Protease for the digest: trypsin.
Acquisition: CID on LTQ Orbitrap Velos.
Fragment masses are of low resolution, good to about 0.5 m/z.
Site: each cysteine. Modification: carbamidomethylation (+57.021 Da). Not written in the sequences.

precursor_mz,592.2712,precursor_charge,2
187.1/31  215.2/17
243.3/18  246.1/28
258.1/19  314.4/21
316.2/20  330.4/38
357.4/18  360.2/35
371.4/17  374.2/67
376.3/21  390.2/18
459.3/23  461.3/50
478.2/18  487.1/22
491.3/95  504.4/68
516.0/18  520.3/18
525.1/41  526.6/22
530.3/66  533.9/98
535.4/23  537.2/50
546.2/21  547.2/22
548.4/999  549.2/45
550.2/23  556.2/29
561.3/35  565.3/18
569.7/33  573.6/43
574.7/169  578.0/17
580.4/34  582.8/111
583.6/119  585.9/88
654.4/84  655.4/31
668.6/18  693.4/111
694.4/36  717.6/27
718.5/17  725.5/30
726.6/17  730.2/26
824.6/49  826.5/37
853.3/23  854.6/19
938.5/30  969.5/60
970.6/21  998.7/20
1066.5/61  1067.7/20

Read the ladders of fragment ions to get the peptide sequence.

The precursor has m/z 592.2712 and charge 2+, which gives a neutral mass of 1182.528 Da.

y ladder from the C-terminus, baseline water + proton = 19.018:
y2 246.1: +227.1 = a gap that could be A + R, or K/Q + V, or L/I + N
y3 360.2: +114.1 = N
y4 491.3: +131.1 = M
y5 654.4: +163.1 = Y
y6 725.5: +71.1 = A
y8 969.5: +244.0 = a gap that could be D + E, or F + P, or L/I + M, or M(+15.99) + P
Step from the last y ion to MH+: 214.0 = a gap that could be D + V, or L/I + T

Here is the b series, read from the N-terminus and starting from a proton (1.007):
b2 215.2: +214.2 = a gap that could be D + V, or L/I + T
b4 459.3: +244.1 = a gap that could be D + E, or F + P, or L/I + M, or M(+15.99) + P
b5 530.3: +71.0 = A
b6 693.4: +163.1 = Y
b8 938.5: +245.1 = a gap that could be M + N
b9 1066.5: +128.0 = K/Q
Spacing between the final b ion and MH+ minus water: 99.0 = V

What the steps support is <gap 214.2><gap 244.1>AYMN(K/Q)V; they leave the rest open.

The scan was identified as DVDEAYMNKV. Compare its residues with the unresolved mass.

214.2 Da is DV, whose residues add up to 214.095.
244.1 Da is DE, whose residues add up to 244.070.
Total: 1182.523 Da calculated, 1182.528 Da from the precursor.

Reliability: 99%
Peak labels: [(583.6, "p-H2O++"), (693.4, "b6+"), (533.9, "b9++"), (491.3, "y4+"), (654.4, "y5+"), (530.3, "b5+"), (1066.5, "b9+"), (969.5, "y8+"), (694.4, "b6+ isotope"), (360.2, "y3+"), (655.4, "y5+ isotope"), (938.5, "b8+"), (725.5, "y6+"), (246.1, "y2+"), (459.3, "b4+"), (970.6, "y8+ isotope"), (215.2, "b2+"), (726.6, "y6+ isotope")]